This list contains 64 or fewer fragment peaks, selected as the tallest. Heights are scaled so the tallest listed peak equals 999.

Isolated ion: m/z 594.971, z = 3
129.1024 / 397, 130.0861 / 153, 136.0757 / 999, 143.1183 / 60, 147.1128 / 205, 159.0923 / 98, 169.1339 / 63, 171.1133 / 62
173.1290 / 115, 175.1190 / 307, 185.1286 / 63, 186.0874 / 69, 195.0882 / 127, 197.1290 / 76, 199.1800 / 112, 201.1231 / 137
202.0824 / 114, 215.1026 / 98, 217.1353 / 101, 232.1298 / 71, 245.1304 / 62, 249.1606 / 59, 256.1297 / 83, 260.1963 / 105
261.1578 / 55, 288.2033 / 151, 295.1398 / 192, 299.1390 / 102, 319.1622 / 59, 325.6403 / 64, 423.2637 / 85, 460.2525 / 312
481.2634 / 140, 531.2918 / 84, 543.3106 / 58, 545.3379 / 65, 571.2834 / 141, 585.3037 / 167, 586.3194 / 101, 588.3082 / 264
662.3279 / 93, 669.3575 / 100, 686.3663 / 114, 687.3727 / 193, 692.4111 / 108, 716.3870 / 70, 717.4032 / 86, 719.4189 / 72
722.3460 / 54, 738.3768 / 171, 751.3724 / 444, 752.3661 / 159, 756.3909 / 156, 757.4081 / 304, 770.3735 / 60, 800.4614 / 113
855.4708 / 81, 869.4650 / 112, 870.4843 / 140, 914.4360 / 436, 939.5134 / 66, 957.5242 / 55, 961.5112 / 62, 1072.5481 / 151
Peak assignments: y1 +R (175.1190), y4 +GLD (460.2525), y5 +Q (588.3082), y6 +Y (751.3724), y7 +Y (914.4360), b7 (669.3575), b8 +S (756.3909), b9 +I (869.4650), b12^2 +YYQ (662.3279), y5-NH3 (571.2834), b8-H2O (738.3768), Y immonium (136.0757)
Peptide: N(deam)TKGPVASIYYQGLDR, highly likely
Mods: deamidation on N1
Molecular formula: C79H123N21O26
Theoretical neutral mass: 1781.8948 Da
Matched intensity: 39%
Stretches of unproven order: N1-A7, G13-D15

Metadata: Material from Maribacter sp. MAR_2009_72 was analysed. Conditions of this sample: strain: MAR_2009_72 (DSM 29384); material: cells; medium: HaHa_100V with 0.3 g/L casamino acids; treatment: galactose; dose: 2 g/L; time: harvest at OD600 0.25. Proteins were subjected to digestion with trypsin. Which instrument and fragmentation? Q Exactive HF and HCD.